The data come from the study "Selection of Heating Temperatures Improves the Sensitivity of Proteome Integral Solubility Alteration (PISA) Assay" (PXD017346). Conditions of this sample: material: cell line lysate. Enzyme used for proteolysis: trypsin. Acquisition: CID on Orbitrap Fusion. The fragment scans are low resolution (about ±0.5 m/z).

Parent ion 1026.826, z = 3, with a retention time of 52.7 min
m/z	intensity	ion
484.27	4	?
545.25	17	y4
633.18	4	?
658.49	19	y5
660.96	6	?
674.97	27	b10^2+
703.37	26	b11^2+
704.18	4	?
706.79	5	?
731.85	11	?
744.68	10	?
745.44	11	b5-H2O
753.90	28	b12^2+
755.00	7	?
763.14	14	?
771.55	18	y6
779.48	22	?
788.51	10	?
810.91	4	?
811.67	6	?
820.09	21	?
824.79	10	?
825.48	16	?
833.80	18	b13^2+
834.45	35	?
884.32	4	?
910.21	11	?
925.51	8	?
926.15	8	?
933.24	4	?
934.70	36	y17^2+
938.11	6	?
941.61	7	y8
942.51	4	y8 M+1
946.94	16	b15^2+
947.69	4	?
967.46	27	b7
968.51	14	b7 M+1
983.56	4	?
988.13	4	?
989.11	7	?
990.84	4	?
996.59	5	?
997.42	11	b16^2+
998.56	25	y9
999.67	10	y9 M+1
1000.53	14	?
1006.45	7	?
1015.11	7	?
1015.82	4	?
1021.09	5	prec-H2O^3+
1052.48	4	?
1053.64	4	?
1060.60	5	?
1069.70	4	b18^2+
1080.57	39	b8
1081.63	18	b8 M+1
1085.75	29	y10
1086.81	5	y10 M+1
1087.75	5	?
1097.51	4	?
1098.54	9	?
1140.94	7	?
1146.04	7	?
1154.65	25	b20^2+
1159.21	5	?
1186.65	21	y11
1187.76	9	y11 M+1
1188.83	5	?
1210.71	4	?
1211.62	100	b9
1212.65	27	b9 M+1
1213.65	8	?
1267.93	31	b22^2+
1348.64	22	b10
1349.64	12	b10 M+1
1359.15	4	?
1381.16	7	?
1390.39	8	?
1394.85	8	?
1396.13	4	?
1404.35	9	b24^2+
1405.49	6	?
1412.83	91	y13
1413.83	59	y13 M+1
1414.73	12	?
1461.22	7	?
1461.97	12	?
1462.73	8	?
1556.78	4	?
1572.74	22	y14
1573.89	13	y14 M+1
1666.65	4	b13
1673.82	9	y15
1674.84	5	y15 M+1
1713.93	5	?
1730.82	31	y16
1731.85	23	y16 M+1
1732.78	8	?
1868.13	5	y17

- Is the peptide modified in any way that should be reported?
  Yes, this peptide has a TMT 6/10/11-plex tag on the N-terminus, carbamidomethylation on C2, carbamidomethylation on C13 and carbamidomethylation on C23.

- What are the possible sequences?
  (+229.16)-AC(+57.02)GNMFGLMHGTC(+57.02)PETSGGLLIC(+57.02)LPR (99%)

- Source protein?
  Selenide, water dikinase 1 (SEPHS1, P49903), residues 305 to 330.

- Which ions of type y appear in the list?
  y4, y5, y6, y8, y9, y10, y11, y13, y14, y15, y16 and y17.